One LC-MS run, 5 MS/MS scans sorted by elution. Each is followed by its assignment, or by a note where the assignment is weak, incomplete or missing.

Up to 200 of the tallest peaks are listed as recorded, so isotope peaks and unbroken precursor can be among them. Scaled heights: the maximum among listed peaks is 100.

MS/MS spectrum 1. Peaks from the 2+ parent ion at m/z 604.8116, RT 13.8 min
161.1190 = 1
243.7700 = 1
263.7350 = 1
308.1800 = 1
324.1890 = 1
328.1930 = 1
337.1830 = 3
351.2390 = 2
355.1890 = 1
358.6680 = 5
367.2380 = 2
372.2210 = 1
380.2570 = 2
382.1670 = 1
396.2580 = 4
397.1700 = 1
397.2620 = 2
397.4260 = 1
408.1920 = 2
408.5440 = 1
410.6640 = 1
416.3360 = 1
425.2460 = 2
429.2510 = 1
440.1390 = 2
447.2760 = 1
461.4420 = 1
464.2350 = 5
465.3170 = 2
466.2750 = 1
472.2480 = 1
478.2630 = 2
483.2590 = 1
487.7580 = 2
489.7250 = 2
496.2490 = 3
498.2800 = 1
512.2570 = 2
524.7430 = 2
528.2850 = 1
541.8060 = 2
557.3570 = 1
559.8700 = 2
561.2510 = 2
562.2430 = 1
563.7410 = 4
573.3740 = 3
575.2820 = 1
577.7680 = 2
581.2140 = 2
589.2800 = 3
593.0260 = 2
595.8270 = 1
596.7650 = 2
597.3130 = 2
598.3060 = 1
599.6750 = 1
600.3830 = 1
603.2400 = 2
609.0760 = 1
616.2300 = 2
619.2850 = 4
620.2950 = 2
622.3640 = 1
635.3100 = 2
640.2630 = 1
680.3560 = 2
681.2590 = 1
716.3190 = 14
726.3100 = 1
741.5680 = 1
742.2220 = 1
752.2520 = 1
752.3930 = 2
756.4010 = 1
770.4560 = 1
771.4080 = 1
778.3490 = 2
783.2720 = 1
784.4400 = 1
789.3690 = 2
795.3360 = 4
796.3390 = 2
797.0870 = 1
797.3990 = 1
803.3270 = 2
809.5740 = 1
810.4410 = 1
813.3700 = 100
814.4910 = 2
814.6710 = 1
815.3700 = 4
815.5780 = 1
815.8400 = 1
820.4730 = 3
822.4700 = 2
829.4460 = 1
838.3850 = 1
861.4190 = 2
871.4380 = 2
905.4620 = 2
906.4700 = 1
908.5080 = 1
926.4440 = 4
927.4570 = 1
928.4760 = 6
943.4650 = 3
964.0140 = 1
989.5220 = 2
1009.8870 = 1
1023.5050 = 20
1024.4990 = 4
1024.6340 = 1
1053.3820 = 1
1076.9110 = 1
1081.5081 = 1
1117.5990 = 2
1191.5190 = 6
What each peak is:
562.2430 y4
716.3190 y6 +PG
813.3700 y7 +P
926.4440 y8 +L
1023.5050 y9 +P
512.2570 y9++
396.2580 b4
905.4620 b9
397.2620 b4 iso1
906.4700 b9 iso1
Peptide: GKPLPPGEEER
Posterior probability: 99%
Mods: none
Calculated mass: 1207.6197 Da
Precursor error: -9.1 ppm
Explained intensity: 45%
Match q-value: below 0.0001
Measured neutral mass: 1207.609 Da
Residues the ladder does not order: G1-K2, P6-G7, E10-R11

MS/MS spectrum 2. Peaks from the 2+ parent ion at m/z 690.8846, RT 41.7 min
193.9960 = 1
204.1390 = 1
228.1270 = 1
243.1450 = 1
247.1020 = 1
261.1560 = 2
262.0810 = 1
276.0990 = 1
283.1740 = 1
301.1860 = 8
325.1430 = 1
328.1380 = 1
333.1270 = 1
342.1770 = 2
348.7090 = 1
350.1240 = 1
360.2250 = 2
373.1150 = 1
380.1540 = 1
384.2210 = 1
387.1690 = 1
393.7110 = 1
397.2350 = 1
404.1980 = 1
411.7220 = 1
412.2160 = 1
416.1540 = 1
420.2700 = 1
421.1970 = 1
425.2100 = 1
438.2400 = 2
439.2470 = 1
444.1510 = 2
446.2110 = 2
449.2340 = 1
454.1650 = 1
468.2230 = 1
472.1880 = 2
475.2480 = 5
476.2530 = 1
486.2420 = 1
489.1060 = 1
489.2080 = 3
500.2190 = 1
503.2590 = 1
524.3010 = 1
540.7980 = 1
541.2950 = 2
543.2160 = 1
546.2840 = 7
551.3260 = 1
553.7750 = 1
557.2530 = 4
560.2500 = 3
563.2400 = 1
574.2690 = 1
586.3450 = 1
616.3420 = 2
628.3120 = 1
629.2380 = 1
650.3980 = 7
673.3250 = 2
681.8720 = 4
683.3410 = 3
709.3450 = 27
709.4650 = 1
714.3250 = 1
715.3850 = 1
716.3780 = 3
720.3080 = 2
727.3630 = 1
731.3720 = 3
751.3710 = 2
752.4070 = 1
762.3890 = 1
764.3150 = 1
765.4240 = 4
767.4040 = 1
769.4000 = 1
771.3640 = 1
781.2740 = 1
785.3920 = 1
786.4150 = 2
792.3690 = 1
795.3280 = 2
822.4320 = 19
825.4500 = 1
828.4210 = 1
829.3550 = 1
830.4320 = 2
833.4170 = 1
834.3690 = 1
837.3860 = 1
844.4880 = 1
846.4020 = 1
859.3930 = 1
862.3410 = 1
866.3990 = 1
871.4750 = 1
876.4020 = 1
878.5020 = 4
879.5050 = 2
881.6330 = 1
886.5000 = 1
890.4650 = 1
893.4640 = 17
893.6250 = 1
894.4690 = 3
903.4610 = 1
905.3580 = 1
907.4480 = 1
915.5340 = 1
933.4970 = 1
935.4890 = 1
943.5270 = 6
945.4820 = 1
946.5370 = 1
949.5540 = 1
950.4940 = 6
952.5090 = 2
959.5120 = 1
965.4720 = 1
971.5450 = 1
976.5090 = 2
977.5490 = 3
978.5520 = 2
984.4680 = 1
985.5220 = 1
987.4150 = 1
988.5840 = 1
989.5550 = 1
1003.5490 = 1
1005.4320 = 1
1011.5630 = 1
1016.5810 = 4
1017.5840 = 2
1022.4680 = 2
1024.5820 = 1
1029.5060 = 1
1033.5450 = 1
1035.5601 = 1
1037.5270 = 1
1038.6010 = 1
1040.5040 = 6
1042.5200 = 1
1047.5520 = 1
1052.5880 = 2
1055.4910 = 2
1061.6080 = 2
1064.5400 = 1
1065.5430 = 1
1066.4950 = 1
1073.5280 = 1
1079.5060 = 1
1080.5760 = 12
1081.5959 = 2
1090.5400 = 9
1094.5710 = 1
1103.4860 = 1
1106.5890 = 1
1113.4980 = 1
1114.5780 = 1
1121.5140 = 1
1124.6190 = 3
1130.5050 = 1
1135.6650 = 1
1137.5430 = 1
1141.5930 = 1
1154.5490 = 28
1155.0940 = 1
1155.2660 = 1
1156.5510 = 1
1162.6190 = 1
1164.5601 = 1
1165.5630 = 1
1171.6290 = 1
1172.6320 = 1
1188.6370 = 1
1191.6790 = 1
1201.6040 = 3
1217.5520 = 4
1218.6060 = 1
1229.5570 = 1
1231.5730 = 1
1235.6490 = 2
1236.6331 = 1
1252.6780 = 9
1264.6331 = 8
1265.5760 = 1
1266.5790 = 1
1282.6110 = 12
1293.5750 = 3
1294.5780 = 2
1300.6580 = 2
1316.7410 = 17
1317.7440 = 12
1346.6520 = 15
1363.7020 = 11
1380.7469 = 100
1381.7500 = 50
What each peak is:
301.1860 y3 +PGK
438.2400 y4 +H
551.3260 y5 +L
650.3980 y6 +V
765.4240 y7 +D
878.5020 y8 +I
1124.6190 y10 +M[Oxidation]V
1252.6780 y11 +Q
404.1980 b3 +KQM[Oxidation]
503.2590 b4 +V
616.3420 b5 +I
731.3720 b6 +D
830.4320 b7 +V
943.5270 b8 +L
1080.5760 b9 +H
540.7980 b9++
283.1740 y3-H2O
1106.5890 y10-H2O
1235.6490 y11-NH3
387.1690 b3-NH3
486.2420 b4-NH3
1016.5810 b9-CH4SO
915.5340 a8
1052.5880 a9
681.8720 p-H2O++
439.2470 y4 iso1
879.5050 y8 iso1
1017.5840 b9-CH4SO iso1
Peptide: KQM[Oxidation]VIDVLHPGK
Posterior probability: 99%
Mods: oxidation on M3
Calculated mass: 1379.7595 Da
Precursor error: -3.5 ppm
Explained intensity: 14%
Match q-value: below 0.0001
Measured neutral mass: 1379.755 Da
Residues the ladder does not order: P10-K12
Probably mixed in: VQNM[Oxidation]ALYADVGGK, 2+, precursor 691.34. Ions: y3 261.1560, b3 342.1770, y4 360.2250, y5 475.2480, b4 489.2080, y6 546.2840, b5 560.2500, y7 709.3450, y8 822.4320, y9 893.4640, y10 1040.5040, y11 1154.5490, y12 1282.6110

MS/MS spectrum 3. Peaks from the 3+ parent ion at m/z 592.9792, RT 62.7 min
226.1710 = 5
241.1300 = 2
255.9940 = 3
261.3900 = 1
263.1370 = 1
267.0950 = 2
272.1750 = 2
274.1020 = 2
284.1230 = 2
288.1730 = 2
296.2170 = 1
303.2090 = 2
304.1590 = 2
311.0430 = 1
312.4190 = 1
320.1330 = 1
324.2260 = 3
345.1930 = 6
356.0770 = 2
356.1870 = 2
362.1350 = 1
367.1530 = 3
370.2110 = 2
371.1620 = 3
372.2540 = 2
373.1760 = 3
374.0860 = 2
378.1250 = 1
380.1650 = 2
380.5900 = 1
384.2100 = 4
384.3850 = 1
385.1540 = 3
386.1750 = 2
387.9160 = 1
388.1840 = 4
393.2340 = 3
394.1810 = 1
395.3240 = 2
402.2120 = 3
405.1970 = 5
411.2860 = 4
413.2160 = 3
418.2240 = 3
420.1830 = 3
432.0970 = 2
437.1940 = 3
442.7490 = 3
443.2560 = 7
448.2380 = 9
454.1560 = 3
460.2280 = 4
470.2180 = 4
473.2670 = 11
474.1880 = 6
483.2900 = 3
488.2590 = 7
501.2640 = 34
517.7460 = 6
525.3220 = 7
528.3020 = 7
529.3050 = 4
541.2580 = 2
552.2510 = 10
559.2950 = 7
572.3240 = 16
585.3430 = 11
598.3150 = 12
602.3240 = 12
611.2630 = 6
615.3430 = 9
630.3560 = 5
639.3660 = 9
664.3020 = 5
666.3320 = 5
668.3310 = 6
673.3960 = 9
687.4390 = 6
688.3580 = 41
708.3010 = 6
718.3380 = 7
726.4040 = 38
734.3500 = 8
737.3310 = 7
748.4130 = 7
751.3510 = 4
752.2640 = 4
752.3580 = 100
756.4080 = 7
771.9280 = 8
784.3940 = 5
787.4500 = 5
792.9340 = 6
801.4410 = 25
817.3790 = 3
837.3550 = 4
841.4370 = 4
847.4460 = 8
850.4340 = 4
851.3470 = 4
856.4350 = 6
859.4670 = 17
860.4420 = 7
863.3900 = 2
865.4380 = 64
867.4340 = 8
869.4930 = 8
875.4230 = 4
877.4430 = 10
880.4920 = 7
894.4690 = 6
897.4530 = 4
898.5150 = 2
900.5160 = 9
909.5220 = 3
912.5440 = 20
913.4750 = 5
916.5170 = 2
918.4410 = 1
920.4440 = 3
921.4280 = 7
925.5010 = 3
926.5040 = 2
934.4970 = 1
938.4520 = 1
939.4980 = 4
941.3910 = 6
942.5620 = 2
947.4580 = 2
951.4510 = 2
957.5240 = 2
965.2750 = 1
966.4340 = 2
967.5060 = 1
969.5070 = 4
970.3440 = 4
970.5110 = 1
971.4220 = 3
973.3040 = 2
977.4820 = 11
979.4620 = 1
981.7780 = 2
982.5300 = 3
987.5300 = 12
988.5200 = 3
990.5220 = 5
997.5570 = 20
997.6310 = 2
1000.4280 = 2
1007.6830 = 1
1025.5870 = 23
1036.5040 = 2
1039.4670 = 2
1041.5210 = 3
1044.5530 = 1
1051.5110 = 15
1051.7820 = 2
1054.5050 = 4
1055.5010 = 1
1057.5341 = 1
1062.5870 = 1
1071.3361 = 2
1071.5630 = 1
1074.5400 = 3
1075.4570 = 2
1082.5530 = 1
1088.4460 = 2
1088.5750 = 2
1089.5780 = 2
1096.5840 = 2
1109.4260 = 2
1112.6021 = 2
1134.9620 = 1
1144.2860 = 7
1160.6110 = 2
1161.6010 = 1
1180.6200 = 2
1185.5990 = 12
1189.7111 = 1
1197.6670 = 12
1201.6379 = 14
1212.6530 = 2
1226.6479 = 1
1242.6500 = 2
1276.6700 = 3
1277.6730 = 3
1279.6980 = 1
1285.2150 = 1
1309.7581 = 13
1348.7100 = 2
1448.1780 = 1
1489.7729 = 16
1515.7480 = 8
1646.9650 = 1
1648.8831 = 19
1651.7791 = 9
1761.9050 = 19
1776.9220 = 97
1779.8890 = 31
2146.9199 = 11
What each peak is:
304.1590 y2 +ER
552.2510 y4 +M[Oxidation]T
752.3580 y6 +SI
865.4380 y7 +I
1051.5110 y8 +W
1276.6700 y10 +PK
688.3580 y11++ +V
501.2640 b5
598.3150 b6 +P
726.4040 b7 +K
1025.5870 b9 +WI
1112.6021 b10 +S
388.1840 y3-NH3
734.3500 y6-H2O
801.4410 y7-CH4SO
847.4460 y7-H2O
517.7460 y8-NH3++
894.4690 b8-H2O
448.2380 b8-NH3++
473.2670 a5
1776.9220 p
274.1020 int GTD
1277.6730 y10 iso1
Peptide: KGTDVPKWISIM[Oxidation]TER
Posterior probability: 90%
Mods: oxidation on M12
Calculated mass: 1775.9240 Da
Precursor error: -4.6 ppm
Explained intensity: 39%
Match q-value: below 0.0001
Measured neutral mass: 1775.916 Da
Residues the ladder does not order: K1-D4, M12-T13, E14-R15

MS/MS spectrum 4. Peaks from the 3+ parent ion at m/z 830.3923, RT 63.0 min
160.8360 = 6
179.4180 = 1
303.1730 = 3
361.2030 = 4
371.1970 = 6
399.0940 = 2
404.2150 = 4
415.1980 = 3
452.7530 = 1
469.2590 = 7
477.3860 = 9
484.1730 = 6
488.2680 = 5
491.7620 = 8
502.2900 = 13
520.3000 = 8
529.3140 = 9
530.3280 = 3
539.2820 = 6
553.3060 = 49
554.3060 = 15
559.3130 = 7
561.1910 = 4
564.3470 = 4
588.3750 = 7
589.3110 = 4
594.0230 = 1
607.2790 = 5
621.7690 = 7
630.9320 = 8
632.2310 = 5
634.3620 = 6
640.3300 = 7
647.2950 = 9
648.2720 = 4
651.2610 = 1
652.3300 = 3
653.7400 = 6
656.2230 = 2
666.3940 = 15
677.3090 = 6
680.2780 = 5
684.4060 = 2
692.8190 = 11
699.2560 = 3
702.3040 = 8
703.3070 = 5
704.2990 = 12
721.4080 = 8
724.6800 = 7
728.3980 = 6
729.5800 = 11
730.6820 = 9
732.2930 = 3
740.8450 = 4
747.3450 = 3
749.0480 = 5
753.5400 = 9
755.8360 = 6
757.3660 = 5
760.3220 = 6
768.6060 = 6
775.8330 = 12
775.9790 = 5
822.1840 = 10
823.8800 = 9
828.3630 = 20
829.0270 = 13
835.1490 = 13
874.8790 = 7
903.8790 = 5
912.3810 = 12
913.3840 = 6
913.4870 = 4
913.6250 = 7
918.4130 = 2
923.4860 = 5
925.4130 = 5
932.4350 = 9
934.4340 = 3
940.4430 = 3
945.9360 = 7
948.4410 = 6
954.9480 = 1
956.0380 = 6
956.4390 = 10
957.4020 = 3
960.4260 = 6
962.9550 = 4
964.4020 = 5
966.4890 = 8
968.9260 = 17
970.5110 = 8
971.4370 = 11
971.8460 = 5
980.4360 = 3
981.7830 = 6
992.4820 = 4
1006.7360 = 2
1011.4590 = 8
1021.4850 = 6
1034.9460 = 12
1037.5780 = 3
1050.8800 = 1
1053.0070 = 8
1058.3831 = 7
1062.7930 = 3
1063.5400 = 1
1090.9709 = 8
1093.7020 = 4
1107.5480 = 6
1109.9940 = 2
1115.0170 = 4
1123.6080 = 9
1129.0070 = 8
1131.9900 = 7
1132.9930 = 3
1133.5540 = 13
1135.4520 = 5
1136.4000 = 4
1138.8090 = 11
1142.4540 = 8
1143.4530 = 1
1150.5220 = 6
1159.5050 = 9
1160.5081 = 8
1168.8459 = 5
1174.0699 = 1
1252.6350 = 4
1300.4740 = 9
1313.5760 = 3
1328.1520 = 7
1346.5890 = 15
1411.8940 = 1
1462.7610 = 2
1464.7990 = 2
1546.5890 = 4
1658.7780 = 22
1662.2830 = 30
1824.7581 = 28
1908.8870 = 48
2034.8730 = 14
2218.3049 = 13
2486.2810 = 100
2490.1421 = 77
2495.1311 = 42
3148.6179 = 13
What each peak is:
553.3060 y5
666.3940 y6 +L
923.4860 y8 +QE
1123.6080 y10 +SL
934.4340 y18++
962.9550 y19++ +G
648.2720 b14++
912.3810 b19++
968.9260 b20++ +L
589.3110 y11-NH3++
903.8790 b19-NH3++
960.4260 b20-NH3++
554.3060 y5 iso1
Peptide: EGHALGGGM[Oxidation]EADGPASLQELPPSPR
Posterior probability: 60%
Measured neutral mass: 2488.155 Da

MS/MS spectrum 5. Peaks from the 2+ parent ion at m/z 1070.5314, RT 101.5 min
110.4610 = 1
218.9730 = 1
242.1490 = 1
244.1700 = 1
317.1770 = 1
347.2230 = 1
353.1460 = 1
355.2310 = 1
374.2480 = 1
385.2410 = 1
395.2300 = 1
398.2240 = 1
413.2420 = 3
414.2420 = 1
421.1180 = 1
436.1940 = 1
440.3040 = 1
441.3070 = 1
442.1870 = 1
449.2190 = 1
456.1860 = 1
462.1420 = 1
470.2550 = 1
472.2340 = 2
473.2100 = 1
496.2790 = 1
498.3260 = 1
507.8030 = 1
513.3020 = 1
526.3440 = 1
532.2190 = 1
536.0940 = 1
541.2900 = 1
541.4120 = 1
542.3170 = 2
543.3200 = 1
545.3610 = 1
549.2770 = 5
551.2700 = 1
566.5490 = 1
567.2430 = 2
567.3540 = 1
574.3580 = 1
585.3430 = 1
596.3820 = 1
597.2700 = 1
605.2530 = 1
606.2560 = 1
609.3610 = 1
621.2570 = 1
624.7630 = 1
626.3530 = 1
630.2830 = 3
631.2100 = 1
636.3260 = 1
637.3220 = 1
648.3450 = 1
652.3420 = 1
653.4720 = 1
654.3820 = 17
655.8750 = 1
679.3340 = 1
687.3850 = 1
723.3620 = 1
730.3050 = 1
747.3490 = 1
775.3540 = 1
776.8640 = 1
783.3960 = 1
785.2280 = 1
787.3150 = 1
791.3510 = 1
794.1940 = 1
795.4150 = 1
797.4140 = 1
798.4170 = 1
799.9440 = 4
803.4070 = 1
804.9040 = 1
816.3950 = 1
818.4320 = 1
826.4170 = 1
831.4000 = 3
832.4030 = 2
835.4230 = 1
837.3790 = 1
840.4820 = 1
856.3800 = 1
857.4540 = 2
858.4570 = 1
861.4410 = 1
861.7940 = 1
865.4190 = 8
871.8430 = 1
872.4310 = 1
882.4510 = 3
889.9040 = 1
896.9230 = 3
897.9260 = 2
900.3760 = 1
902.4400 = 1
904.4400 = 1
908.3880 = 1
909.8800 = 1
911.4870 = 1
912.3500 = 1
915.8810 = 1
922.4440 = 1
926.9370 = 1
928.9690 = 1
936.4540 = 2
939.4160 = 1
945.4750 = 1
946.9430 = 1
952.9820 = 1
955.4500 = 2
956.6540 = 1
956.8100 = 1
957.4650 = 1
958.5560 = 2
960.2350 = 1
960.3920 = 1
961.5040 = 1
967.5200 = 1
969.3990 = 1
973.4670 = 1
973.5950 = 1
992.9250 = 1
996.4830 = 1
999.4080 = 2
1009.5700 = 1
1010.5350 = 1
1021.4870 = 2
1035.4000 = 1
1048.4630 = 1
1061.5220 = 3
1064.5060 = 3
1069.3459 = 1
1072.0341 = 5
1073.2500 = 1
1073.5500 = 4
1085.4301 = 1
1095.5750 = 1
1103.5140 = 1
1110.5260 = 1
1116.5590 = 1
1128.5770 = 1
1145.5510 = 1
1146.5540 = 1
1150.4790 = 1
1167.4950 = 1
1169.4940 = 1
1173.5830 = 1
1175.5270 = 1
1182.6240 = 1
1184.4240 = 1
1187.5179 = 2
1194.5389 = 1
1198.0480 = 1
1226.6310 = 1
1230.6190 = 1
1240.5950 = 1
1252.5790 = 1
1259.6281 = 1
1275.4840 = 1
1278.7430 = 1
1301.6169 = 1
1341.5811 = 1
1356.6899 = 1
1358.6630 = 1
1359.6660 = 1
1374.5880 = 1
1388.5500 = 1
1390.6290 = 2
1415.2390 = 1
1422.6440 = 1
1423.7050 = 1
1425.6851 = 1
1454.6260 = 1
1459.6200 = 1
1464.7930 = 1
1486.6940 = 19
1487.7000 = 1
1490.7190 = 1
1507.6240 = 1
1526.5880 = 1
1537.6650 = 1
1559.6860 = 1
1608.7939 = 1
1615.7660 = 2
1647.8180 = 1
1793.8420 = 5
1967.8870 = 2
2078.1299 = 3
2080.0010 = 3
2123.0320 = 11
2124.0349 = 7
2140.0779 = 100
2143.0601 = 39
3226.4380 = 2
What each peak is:
436.1940 y3 +M[Oxidation]NR
549.2770 y4 +L
648.3450 y5 +V
795.4150 y6 +F
882.4510 y7 +S
1486.6940 y12
957.4650 y16++
413.2420 b4
654.3820 b6 +LQ
1095.5750 b10
865.4190 y7-NH3
395.2300 b4-H2O
1061.5220 p-H2O++
2140.0779 p
414.2420 b4 iso1
1487.7000 y12 iso1
Peptide: LIADLQPNTEYSFVLM[Oxidation]NR
Posterior probability: 90%
Mods: oxidation on M16
Calculated mass: 2139.0670 Da
Precursor error: -8.8 ppm
Explained intensity: 39%
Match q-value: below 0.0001
Measured neutral mass: 2139.048 Da
Residues the ladder does not order: A3-D4, L5-Q6, P7-E10, M16-R18
Probably mixed in: EAASILQELQVETYGSM[Oxidation]EK, 2+, precursor 1071.51. Ions: y5 567.2430, y6 730.3050, y8 960.3920, y10 1187.5179

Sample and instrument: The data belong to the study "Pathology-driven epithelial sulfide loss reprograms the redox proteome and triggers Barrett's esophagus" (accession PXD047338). Source organism: Homo sapiens. Sample conditions: material: esophageal biopsy. Cleaved with trypsin. MS used: timsTOF Pro 2.